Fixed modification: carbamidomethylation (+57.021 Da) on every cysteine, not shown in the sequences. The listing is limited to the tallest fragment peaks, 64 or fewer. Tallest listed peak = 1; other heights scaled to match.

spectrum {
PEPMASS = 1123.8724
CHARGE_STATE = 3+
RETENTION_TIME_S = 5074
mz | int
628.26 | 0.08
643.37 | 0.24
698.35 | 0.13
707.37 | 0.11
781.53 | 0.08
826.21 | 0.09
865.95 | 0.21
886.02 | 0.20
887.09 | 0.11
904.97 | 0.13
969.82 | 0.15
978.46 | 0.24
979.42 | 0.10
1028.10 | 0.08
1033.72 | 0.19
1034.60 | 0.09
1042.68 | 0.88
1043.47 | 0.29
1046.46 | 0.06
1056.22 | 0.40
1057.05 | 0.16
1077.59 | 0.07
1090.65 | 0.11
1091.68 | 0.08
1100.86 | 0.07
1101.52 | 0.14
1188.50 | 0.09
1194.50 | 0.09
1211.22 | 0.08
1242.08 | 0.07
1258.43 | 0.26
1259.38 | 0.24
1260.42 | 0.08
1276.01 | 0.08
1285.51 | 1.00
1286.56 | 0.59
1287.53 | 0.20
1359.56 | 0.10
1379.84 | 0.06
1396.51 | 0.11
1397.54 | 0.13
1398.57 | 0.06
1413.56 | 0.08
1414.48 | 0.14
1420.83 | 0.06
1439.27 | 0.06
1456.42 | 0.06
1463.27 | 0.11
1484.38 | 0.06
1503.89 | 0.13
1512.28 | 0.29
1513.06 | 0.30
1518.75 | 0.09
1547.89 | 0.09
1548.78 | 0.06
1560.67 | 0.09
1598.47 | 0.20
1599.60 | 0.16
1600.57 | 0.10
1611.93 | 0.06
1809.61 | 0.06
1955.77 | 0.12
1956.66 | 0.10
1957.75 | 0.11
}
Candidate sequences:
1. FILDGWHEMEPENPLFQPSPSMNNLVAQK as its M+1 isotope, probability 0.85
Modified residues: none
Calculated mass: 3367.6006 Da
Explained intensity: 59%
Residues the ladder does not order: F1-E10, P11-E12, P14-L15, P20-V26
Interpreted peaks: 1101.52 (y10); 1188.50 (y11); 1285.51 (y12); 643.37 (y12²⁺); 1413.56 (y13); 707.37 (y13²⁺); 1560.67 (y14); 886.02 (y16²⁺); 1056.22 (y19²⁺); 1258.43 (b10); 1484.38 (b12); 1598.47 (b13); 904.97 (b15²⁺); 1955.77 (b16); 978.46 (b16²⁺); 1042.68 (b17²⁺); 1512.28 (b26²⁺); 1547.89 (b27²⁺); 1611.93 (b28²⁺); 1396.51 (y13-NH3); 1397.54 (b24-NH3²⁺ or b24-H2O²⁺); 1259.38 (b10 isotope); 1286.56 (y12 isotope); 1599.60 (b13 isotope); 1956.66 (b16 isotope)

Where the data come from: Digested with trypsin. Fragmentation was done with CID. MS2 resolution: low (0.5 m/z tolerance).